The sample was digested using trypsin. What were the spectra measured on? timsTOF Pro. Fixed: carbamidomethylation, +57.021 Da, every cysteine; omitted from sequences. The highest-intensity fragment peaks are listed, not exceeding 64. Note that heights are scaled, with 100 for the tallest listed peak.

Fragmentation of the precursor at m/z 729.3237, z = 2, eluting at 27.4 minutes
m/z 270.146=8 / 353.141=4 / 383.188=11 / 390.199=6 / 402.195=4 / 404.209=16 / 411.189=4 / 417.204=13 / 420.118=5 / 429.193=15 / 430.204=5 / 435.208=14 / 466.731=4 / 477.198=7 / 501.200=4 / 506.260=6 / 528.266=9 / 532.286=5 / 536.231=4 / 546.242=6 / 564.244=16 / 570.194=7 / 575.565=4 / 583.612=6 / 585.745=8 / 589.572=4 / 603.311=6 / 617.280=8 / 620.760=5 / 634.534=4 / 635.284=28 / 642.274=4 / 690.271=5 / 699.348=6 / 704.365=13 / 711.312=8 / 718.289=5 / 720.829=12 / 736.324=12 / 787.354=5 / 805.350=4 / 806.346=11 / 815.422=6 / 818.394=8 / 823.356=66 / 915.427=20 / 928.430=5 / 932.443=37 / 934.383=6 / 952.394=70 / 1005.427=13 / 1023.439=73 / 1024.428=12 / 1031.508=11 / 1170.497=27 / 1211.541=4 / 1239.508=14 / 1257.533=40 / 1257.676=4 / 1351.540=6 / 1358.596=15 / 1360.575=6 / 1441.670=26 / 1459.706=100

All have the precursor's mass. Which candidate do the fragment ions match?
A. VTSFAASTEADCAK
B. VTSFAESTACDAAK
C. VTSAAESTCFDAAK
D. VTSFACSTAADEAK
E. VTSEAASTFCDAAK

Final answer: B, VTSFAESTACDAAK. How many b and y ions does each candidate match? 7 for A, 11 for B, 5 for C, 6 for D and 7 for E.

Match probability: 0.99
Ion assignments: {"404.209": "y4+", "564.244": "y5+ +C", "635.284": "y6+ +A", "736.324": "y7+ +T", "823.356": "y8+ +S", "952.394": "y9+ +E", "1023.439": "y10+ +A", "1170.497": "y11+ +F", "585.745": "y11++", "1257.533": "y12+ +S", "1358.596": "y13+ +T", "506.260": "b5+", "546.242": "y5-H2O+", "617.280": "y6-H2O+", "805.350": "y8-H2O+", "806.346": "y8-NH3+", "934.383": "y9-H2O+", "1005.427": "y10-H2O+", "1239.508": "y12-H2O+", "620.760": "y12-NH3++", "270.146": "b3-H2O+", "417.204": "b4-H2O+", "720.829": "p-NH3++"}